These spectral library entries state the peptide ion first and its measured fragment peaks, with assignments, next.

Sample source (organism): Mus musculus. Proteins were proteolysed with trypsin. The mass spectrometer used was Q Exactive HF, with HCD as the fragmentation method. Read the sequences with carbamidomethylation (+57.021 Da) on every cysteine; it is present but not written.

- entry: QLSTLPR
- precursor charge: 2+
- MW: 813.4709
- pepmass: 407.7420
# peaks
mz[604.330]=100;
mz[185.165]=85;
mz[491.246]=41;
mz[573.335]=33 = y5;
mz[305.182]=30;
mz[213.160]=30;
mz[717.414]=24;
mz[129.102]=23;
mz[197.128]=16;
mz[272.172]=16 = y2;
mz[196.144]=15;
mz[398.737]=15 = prec-H2O^2;
mz[204.134]=15;
mz[147.113]=12;
mz[175.119]=10 = y1;
mz[136.076]=10;
mz[110.072]=8;
mz[586.319]=8;
mz[385.256]=8 = y3;
mz[486.303]=7 = y4;
mz[214.155]=7 = a2;
mz[601.346]=7;
mz[255.145]=6 = y2-NH3;
mz[173.129]=6;
mz[511.797]=6;
mz[120.081]=6;
mz[342.156]=6;
mz[187.144]=6;
mz[201.123]=6;
mz[199.181]=6;
mz[434.224]=6;
mz[130.086]=6;
mz[472.288]=6;
mz[701.419]=6;
mz[157.134]=5;
mz[224.140]=5 = b2-H2O;
mz[101.071]=5 = a1;
mz[185.129]=5;
mz[387.187]=5;
mz[300.155]=4;
mz[630.382]=4;
mz[416.214]=4;
mz[444.282]=4;
mz[171.113]=4;
mz[458.223]=4;
mz[215.139]=4;
mz[287.171]=4 = y5^2;
mz[401.203]=4;
mz[225.124]=4 = b2-NH3;
mz[288.119]=4;
mz[186.124]=3;
mz[397.208]=3;
mz[244.166]=3;
mz[185.092]=3;
mz[129.066]=3;
mz[686.419]=3 = y6;
mz[389.732]=3;
mz[473.235]=3;
mz[102.055]=3;
mz[377.182]=3;
mz[326.171]=3;
mz[714.346]=3;
mz[294.181]=3;
mz[538.302]=3
Probability correct: 0.99